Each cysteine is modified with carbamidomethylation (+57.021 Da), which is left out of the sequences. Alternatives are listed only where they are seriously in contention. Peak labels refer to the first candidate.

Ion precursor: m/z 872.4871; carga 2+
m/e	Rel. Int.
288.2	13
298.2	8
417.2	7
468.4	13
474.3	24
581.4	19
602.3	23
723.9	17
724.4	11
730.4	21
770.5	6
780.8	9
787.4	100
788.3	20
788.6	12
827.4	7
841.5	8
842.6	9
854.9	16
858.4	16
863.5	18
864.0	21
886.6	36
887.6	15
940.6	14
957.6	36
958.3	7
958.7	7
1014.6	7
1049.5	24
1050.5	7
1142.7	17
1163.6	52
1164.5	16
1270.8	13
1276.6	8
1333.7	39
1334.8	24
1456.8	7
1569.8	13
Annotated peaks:
- 288.2: y2
- 417.2: y3
- 474.3: y4
- 602.3: y5
- 730.4: y6
- 787.4: y7
- 886.6: y8
- 1049.5: y9
- 1163.6: y10
- 1276.6: y11
- 1333.7: y12
- 723.9: y13^2+
- 298.2: b3
- 468.4: b5
- 581.4: b6
- 858.4: b8
- 957.6: b9
- 1014.6: b10
- 1142.7: b11
- 1270.8: b12
- 1456.8: b14
- 1569.8: b15
- 770.5: y7-NH3
- 841.5: b8-NH3
- 940.6: b9-NH3
- 863.5: parent-H2O^2+
- 788.3: y7 iso1
- 887.6: y8 iso1
- 1050.5: y9 iso1
- 1164.5: y10 iso1
- 1334.8: y12 iso1
Hits: {"ALLIGINYVGQQGELR": "99%"}
Mods: none
Formula: C78H130N22O23
Intensity explained: 87%
Protein: Peptidase C14 caspase domain-containing protein (AB1Y20_017127, A0AB34IBU0)
Protein's organism: Prymnesium parvum
Precursor neutral mass: 1742.960 Da
Order taken from the database: A1-L3

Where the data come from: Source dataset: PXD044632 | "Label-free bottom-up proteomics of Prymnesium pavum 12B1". The material is from Prymnesium parvum. Experimental condition: strain: 12B1; material: lyophilized cell pellet; extract: tryptic peptides (urea/SDS lysate). Protein digestion was performed with trypsin. Peptides were fragmented with CID and the spectra were recorded on Orbitrap Fusion. Fragment masses are of low resolution, good to about 0.5 m/z.